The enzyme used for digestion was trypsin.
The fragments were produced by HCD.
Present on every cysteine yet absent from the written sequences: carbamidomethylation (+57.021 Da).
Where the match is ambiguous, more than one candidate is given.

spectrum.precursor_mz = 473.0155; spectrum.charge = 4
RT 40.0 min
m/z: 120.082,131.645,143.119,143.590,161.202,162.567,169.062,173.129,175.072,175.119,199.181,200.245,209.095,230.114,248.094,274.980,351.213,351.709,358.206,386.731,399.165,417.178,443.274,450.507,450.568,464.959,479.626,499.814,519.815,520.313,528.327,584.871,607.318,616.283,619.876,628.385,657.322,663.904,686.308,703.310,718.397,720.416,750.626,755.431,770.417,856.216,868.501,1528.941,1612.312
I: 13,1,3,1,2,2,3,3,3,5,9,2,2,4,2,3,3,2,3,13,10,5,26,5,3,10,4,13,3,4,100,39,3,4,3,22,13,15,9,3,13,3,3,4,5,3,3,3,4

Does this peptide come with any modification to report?
No, none to report.

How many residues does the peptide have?
It contains 17 residues.

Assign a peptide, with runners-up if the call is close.
EGFTQASLGLLANQRKR, 0.99

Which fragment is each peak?
120.082  F immonium
169.062  b2-H2O
175.119  y1
230.114  int TQ
351.213  y5(2+)
386.731  y6(2+)
417.178  b4-H2O
443.274  y7(2+)
499.814  y8(2+)
519.815  y9-NH3(2+)
528.327  y9(2+)
584.871  y10(2+)
619.876  y11-NH3(2+)
628.385  y11(2+)
663.904  y12(2+)
703.310  b7-H2O
755.431  y6-NH3

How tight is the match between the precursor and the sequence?
Theoretical m/z = 473.0142, thus error = +2.6 ppm.

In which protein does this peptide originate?
Syndetin (VPS50, Q96JG6), residues 148 to 164.